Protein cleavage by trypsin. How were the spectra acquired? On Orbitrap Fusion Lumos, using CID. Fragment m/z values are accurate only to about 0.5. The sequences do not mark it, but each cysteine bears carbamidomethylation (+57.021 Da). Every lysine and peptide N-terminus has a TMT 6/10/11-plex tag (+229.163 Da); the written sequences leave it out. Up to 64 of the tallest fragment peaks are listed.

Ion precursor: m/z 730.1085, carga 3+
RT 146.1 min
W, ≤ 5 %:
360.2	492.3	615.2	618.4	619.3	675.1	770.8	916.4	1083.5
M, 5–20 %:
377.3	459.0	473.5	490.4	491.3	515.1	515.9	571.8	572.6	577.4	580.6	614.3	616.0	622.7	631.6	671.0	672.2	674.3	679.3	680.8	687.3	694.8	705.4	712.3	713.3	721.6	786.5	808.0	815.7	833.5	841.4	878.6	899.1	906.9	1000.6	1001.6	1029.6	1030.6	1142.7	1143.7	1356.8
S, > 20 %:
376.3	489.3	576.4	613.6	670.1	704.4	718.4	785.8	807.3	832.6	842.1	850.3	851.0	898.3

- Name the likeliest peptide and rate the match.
  SPLFNQILTLQQSIK
Probability: 99%
Not ruled out: nothing close

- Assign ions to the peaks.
  * 376.3 = y1
* 489.3 = y2
* 576.4 = y3
* 704.4 = y4
* 832.6 = y5
* 473.5 = y6²⁺
* 580.6 = y8²⁺
* 916.4 = b6
* 1029.6 = b7
* 1142.7 = b8
* 622.7 = b9²⁺
* 1356.8 = b10
* 679.3 = b10²⁺
* 807.3 = b12²⁺
* 851.0 = b13²⁺
* 906.9 = b14²⁺
* 687.3 = y4-NH3
* 613.6 = b9-H2O²⁺
* 670.1 = b10-H2O²⁺
* 841.4 = b13-H2O²⁺
* 898.3 = b14-H2O²⁺
* 377.3 = y1+i
* 577.4 = y3+i
* 705.4 = y4+i
* 833.5 = y5+i
* 1030.6 = b7+i

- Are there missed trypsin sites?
  No missed sites.